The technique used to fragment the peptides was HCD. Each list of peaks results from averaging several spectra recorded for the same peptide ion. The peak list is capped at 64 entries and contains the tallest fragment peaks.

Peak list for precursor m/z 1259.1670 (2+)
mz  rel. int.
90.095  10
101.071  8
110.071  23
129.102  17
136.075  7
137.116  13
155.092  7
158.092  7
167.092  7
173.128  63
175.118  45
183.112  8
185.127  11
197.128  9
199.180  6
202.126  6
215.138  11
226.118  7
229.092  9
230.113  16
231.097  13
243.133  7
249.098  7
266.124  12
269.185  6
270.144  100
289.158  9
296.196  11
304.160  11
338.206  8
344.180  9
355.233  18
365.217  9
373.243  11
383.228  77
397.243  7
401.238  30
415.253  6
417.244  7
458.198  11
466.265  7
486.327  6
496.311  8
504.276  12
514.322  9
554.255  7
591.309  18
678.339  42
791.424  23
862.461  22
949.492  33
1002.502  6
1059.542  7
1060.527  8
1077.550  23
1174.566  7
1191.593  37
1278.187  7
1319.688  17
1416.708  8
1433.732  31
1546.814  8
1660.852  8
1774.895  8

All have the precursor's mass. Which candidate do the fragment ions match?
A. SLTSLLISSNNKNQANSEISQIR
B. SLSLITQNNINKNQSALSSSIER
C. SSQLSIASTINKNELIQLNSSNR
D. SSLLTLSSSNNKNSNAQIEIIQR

B
How many b and y ions does each candidate match? 1 for A, 19 for B, 2 for C and 3 for D.

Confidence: 99%
Peak assignments: 270.144 b3-H2O | 383.228 b4-H2O | 173.128 a2 | 175.118 y1 | 678.339 y6 | 1191.593 y11 | 949.492 y9 | 1433.732 y13 | 401.238 b4 | 1077.550 y10 | 791.424 y7 | 862.461 y8 | 591.309 y5 | 1319.688 y12 | 230.113 int TQ | 504.276 y4 | 373.243 a4 | 458.198 int TQNN | 304.160 y2 | 215.138 int IT | 185.127 int AL | 514.322 b5 | 197.128 int IT-H2O | 229.092 int NN | 496.311 b5-H2O | 101.071 immonium Q | 1060.527 y10-NH3 | 1774.895 y16 | 1546.814 y14 | 1660.852 y15 | 183.112 b2-H2O | 1416.708 y13-NH3 | 417.244 y3 | 1059.542 y10-H2O | 1174.566 y11-NH3 | 158.092 y1-NH3 | 243.133 int IE | 486.327 a5 | 415.253 int SLIT | 1002.502 y18++